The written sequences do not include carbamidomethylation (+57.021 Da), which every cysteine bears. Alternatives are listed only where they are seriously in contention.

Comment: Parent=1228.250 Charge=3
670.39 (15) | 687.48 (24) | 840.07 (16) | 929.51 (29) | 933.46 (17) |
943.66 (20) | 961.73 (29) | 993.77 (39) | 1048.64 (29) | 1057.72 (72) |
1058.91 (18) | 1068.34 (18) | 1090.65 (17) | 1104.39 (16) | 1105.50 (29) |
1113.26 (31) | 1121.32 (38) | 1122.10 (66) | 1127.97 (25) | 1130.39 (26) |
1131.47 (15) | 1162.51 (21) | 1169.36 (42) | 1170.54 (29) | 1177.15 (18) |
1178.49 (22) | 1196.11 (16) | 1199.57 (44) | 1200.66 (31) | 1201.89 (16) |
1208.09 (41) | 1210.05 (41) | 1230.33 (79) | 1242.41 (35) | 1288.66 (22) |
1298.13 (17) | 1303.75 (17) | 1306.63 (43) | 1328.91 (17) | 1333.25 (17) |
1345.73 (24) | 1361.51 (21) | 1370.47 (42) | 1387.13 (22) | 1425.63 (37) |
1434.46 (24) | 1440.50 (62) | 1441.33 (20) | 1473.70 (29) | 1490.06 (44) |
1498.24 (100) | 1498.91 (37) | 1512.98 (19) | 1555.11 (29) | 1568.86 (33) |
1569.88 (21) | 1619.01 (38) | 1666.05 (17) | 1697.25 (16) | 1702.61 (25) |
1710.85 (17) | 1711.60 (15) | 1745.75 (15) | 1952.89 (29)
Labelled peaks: 1345.73 = y10, 1473.70 = y11 +Q, 993.77 = y15(2+), 1057.72 = y16(2+) +Q, 1122.10 = y17(2+) +Q, 1178.49 = y18(2+) +L, 1242.41 = y19(2+) +Q, 1306.63 = y20(2+) +Q, 1370.47 = y21(2+) +Q, 1498.91 = y23(2+) +QQ, 1555.11 = y24(2+) +I, 687.48 = b6, 943.66 = b8 +QQ, 1199.57 = b10 +QQ, 1440.50 = b12 +QL, 1568.86 = b13 +Q, 1952.89 = b16 +QQQ, 1105.50 = b18(2+) +Q[+0.9840]Q, 1169.36 = b19(2+) +Q, 1425.63 = b23(2+), 1490.06 = b24(2+) +E, 670.39 = b6-NH3, 840.07 = b14-H2O(2+), 1288.66 = b21-H2O(2+), 1361.51 = b22(2+) or y21-H2O(2+), 1200.66 = b10 13C, 1441.33 = b12 13C, 1569.88 = b13 13C
Matches:
#1 GYPQQIQQQQQLQQQQQ[+0.9840]QQQQQQEQQWSR [25%]
#2 GYPQQIQQQQQLQQQ[+0.9840]QQQQQQQQEQQWSR [20%]
#3 GYPQQIQQQQQLQQQQQQ[+0.9840]QQQQQEQQWSR [15%]
#4 GYPQQIQQQQQLQQQQ[+0.9840]QQQQQQQEQQWSR [10%]
Neutral mass: 3681.728 Da

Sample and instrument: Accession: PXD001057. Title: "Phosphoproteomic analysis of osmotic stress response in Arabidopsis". Source species: Arabidopsis thaliana. Sample conditions: strain: Columbia-0; genotype: wild type; time: 10 d growth, 5 min treatment; medium: modified Murashige and Skoog liquid medium with 1% sucrose; extract: soluble fraction, phosphopeptides enriched by TiO2; fraction: SCX fraction 7. Note that the instrument was LTQ Orbitrap. MS2 resolution: low (0.5 m/z tolerance).